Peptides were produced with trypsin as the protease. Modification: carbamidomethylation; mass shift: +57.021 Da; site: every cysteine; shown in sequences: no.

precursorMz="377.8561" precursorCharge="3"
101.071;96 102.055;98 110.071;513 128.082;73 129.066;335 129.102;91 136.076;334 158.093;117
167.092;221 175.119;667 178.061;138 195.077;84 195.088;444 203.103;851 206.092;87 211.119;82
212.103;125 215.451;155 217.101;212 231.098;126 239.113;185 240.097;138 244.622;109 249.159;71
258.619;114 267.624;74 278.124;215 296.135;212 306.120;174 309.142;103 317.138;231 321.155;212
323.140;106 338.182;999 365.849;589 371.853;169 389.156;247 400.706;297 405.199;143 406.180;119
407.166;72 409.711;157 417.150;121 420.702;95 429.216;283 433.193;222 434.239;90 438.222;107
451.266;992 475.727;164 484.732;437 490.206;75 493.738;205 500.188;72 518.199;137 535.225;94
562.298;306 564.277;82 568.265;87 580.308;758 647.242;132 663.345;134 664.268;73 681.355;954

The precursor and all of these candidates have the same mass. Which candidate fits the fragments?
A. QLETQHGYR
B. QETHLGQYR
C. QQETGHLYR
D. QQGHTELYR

Answer: D

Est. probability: 99%
Labelled peaks:
101.07 a(1)
102.06 imm. E
110.07 imm. H
136.08 imm. Y
158.09 y(1)-NH3
167.09 int. GH-CO
175.12 y(1)
195.09 int. GH
203.10 int. TE-CO
217.10 b(4)-H2O^2
231.10 int. TE
239.11 b(2)-H2O
240.10 b(2)-NH3
267.62 b(5)-H2O^2
296.14 b(3)-H2O
321.16 y(2)-NH3
338.18 y(2)
371.85 parent-H2O^3
400.71 y(6)-H2O^2
409.71 y(6)^2
429.22 y(7)-H2O^2
433.19 b(4)-H2O
434.24 y(3)-NH3
438.22 y(7)^2
451.27 y(3)
493.74 y(8)-NH3^2
535.23 b(5)-NH3
562.30 y(4)-H2O
580.31 y(4)
663.35 y(5)-H2O
664.27 b(6)-NH3
681.36 y(5)